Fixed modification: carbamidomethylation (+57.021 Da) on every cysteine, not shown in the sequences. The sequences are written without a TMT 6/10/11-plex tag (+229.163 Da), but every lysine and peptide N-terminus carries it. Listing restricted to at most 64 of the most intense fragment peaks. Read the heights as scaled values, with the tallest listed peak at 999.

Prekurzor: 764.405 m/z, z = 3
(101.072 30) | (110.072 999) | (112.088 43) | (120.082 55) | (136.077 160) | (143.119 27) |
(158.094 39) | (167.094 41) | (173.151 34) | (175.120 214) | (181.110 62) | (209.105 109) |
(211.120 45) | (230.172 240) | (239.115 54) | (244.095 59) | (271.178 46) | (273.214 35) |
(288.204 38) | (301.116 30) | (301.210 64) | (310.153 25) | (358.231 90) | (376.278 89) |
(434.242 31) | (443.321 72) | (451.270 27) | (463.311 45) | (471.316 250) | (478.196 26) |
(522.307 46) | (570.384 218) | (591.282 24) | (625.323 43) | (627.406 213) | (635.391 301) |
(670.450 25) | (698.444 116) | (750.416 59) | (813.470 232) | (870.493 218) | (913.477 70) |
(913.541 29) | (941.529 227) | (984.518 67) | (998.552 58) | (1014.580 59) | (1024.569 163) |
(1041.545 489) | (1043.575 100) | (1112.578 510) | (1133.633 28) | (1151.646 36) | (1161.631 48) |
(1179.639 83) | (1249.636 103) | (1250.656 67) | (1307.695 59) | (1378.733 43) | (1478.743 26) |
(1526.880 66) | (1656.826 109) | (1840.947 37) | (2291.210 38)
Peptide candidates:
* AGLVGADGATHAGAYDIAYLR [99%]
Cleavages seen: 20 of 20 | Source protein: 1-deoxy-D-xylulose-5-phosphate synthase (dxs, Q0K860) | Position in protein: 421-441
Annotated peaks:
m/z 175.120: y1
m/z 288.204: y2
m/z 451.270: y3
m/z 522.307: y4
m/z 635.391: y5
m/z 750.416: y6
m/z 913.477: y7
m/z 984.518: y8
m/z 1041.545: y9
m/z 1112.578: y10
m/z 1249.636: y11
m/z 625.323: y11(2+)
m/z 1478.743: y14
m/z 301.210: b1
m/z 358.231: b2
m/z 471.316: b3
m/z 570.384: b4
m/z 627.406: b5
m/z 698.444: b6
m/z 813.470: b7
m/z 870.493: b8
m/z 941.529: b9
m/z 1179.639: b11
m/z 1307.695: b13
m/z 1378.733: b14
m/z 1656.826: b16
m/z 1840.947: b18
m/z 158.094: y1-NH3
m/z 271.178: y2-NH3
m/z 434.242: y3-NH3
m/z 1024.569: b10-H2O
m/z 1161.631: b11-H2O
m/z 273.214: a1
m/z 443.321: a3
m/z 670.450: a6
m/z 913.541: a9
m/z 1151.646: a11
m/z 2291.210: prec
m/z 181.110: int(HA-CO)
m/z 209.105: int(HA)
m/z 211.120: int(TH-CO)
m/z 239.115: int(TH)
m/z 244.095: int(GAD)
m/z 301.116: int(GADG)
m/z 310.153: int(ATH)
m/z 110.072: Imm-H
m/z 112.088: Imm-R-NH3
m/z 136.077: Imm-Y
m/z 230.172: whole tag

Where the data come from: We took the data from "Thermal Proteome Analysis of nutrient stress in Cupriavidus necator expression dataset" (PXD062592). The sample was prepared from Cupriavidus necator H16. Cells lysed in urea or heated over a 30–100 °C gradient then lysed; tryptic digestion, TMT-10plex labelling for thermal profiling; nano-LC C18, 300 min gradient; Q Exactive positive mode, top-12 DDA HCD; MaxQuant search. Sample details: strain: H16; material: cells. The proteins had been digested by trypsin. Source instrument: Q Exactive. The software merged each recognised isotope cluster into one peak at charge 1.